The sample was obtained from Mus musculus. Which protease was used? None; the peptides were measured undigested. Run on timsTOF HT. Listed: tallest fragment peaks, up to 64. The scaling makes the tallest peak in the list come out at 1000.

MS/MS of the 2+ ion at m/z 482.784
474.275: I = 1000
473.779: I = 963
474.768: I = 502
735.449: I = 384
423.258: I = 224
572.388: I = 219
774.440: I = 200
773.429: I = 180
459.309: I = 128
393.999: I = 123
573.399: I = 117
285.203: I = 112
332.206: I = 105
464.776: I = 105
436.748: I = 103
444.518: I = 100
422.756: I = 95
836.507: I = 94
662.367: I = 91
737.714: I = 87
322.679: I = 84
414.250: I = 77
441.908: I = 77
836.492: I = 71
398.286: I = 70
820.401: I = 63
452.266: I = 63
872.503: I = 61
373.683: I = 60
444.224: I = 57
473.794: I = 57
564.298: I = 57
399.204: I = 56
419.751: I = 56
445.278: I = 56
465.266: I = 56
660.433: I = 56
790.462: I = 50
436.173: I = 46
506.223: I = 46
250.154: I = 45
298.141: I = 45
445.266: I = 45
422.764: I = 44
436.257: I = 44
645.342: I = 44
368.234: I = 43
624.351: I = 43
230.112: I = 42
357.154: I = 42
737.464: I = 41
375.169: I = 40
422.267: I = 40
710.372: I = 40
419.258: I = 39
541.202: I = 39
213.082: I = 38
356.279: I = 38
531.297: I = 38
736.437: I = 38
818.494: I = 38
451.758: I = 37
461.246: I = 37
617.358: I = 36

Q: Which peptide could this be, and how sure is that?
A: QTYIRKVG
Probability: 99%

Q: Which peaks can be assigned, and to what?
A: 230.11 (b2) | 285.20 (int. RK) | 322.68 (b5-H2O++) | 368.23 (y6++) | 375.17 (b3-H2O) | 398.29 (int. IRK) | 436.26 (b7-H2O++) | 436.75 (b7-NH3++) | 445.27 (b7++) | 459.31 (y4) | 473.78 (p-H2O++) | 474.28 (p-NH3++) | 572.39 (y5) | 645.34 (b5-NH3) | 662.37 (b5) | 735.45 (y6) | 773.43 (b6-NH3) | 790.46 (b6) | 818.49 (y7-H2O) | 836.49 (y7) | 872.50 (b7-NH3)

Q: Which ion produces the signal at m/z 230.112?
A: Peak at m/z 230.112, assigned b2: the first 2 residues (QT), charge 1+.